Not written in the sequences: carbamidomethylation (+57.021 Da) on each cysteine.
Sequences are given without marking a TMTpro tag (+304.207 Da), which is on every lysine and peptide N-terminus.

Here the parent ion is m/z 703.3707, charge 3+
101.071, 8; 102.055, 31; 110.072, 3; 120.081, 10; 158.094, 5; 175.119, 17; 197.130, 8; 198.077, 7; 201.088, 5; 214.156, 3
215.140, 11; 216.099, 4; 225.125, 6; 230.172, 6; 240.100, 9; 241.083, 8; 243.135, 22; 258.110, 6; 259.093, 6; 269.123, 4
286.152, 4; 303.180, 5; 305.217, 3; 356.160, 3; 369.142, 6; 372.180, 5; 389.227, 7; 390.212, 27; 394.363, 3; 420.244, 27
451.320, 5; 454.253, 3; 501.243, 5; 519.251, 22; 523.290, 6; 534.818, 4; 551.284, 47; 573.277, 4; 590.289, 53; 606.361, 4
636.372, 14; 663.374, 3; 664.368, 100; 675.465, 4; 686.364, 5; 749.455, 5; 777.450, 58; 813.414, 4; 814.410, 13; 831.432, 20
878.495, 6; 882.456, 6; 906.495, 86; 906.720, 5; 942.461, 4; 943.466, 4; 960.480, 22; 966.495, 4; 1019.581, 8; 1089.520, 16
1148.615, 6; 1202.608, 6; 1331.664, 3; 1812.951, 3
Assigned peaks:
ion	m/z
y(1)	175.119
y(2)	303.180
y(3)	390.212
y(4)	519.251
y(5)	590.289
y(7)	831.432
y(8)	960.480
y(9)	1089.520
y(10)	1202.608
y(11)	1331.664
b(1)	420.244
b(2)	551.284
b(3)	664.368
b(4)	777.450
b(5)	906.495
b(6)	1019.581
b(7)	1148.615
y(1)-NH3	158.094
y(2)-NH3	286.152
y(4)-H2O	501.243
y(7)-H2O	813.414
y(7)-NH3	814.410
y(8)-H2O	942.461
y(8)-NH3	943.466
a(2)	523.290
a(3)	636.372
a(4)	749.455
a(5)	878.495
AE internal	201.088
LE-CO internal	215.140
SQ internal	216.099
LE-H2O internal	225.125
EQ-H2O internal	240.100
EE-H2O internal	241.083
LE internal	243.135
EQ internal	258.110
EE internal	259.093
ELE internal	372.180
imm(Q)	101.071
imm(E)	102.055
cleaved tag	305.217
Best candidate: DMLLELEEQLAESQR
Certainty: 0.99
Formula: C83[13C]7H151N21[15N]2O32S; Calculated mass: 2107.0792 Da; Error: +5.3 ppm; Bond coverage: 13 of 14; Species: Mus musculus; Precursor neutral mass: 2107.090 Da

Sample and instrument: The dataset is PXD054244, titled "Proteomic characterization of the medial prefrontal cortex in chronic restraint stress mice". Derived from Mus musculus. Recorded for this sample: material: medial prefrontal cortex. The protease used was trypsin. Instrument of acquisition: Orbitrap Fusion Lumos.